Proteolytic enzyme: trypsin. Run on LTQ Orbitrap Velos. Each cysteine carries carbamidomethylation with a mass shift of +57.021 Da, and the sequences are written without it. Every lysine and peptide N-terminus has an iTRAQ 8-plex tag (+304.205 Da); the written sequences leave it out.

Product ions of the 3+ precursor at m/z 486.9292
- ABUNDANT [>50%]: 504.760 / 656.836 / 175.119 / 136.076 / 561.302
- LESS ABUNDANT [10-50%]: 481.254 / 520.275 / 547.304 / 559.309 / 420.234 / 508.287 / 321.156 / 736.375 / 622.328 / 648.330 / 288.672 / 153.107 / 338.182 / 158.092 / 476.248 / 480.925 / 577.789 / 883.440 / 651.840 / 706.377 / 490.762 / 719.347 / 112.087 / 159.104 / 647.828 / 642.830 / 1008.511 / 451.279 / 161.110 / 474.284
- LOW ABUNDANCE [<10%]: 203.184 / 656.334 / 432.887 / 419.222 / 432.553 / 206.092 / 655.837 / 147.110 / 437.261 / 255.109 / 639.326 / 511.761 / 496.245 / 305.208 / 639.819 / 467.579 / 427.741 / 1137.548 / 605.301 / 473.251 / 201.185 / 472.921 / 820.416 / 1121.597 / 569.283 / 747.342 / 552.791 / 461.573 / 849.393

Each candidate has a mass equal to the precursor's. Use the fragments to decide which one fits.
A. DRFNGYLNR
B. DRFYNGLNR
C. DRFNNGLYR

C fits best. Matched b and y ions stand at 9 for A, 7 for B and 16 for C.

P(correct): 99%
Annotation: 175.119 y1 | 338.182 y2 | 508.287 y4 | 622.328 y5 | 736.375 y6 | 883.440 y7 | 520.275 y8^2 | 420.234 b1 | 288.672 b2^2 | 419.222 b4^2 | 476.248 b5^2 | 1008.511 b6 | 504.760 b6^2 | 1121.597 b7 | 561.302 b7^2 | 642.830 b8^2 | 158.092 y1-NH3 | 321.156 y2-NH3 | 605.301 y5-NH3 | 719.347 y6-NH3 | 511.761 y8-NH3^2 | 559.309 b2-NH3 | 706.377 b3-NH3 | 820.416 b4-NH3 | 496.245 b6-NH3^2 | 552.791 b7-NH3^2 | 480.925 parent-H2O^3 | 481.254 parent-NH3^3 | 112.087 imm(R-NH3) | 136.076 imm(Y)